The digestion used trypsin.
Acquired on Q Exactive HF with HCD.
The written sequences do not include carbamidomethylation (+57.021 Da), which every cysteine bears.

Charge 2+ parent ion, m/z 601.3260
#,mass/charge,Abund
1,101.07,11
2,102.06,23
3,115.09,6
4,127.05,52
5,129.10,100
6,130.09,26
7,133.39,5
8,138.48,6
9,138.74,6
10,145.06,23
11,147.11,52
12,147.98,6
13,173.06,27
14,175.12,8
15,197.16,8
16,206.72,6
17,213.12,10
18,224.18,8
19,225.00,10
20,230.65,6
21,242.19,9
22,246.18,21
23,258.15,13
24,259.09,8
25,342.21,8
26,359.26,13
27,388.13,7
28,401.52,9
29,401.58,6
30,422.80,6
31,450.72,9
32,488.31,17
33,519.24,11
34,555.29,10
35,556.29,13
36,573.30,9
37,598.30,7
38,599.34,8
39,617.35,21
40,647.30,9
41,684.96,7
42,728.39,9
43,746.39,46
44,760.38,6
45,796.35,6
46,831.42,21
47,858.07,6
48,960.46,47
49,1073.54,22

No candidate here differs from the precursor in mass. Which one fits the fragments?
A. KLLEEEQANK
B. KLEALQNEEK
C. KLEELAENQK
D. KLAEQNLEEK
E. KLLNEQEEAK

Choice B (KLEALQNEEK). Matched b and y ions: 4 for A, 9 for B, 5 for C, 5 for D and 4 for E.

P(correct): 99%
Peak labels: imm. Q at 101.07, imm. E at 102.06, y1-H2O at 129.10, y1-NH3 at 130.09, y1 at 147.11, b2-H2O at 224.18, b2 at 242.19, y2-H2O at 258.15, b6++ at 342.21, y4 at 519.24, y5 at 647.30, y6 at 760.38, y7 at 831.42, y8 at 960.46, y9 at 1073.54